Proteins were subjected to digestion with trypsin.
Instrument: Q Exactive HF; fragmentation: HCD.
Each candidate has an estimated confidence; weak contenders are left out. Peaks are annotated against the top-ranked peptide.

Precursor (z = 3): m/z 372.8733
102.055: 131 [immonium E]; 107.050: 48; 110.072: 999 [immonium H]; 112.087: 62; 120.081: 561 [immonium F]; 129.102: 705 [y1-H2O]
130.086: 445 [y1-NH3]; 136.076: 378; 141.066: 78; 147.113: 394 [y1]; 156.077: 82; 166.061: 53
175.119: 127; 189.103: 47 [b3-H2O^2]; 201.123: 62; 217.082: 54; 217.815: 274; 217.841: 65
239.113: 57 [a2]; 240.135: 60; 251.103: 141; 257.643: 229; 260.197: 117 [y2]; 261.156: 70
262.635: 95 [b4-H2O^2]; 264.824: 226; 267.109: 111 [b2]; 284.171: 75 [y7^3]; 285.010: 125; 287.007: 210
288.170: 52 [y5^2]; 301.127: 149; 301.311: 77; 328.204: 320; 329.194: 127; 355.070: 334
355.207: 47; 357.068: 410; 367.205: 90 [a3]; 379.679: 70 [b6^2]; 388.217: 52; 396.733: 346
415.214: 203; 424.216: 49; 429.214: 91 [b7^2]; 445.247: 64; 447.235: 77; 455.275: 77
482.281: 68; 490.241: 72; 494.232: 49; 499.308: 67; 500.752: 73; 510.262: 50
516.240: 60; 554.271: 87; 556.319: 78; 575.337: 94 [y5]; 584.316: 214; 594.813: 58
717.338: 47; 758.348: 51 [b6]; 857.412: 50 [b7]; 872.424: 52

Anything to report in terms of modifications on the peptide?
No modifications to list.

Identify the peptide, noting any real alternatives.
HEKFSEVLK [99%]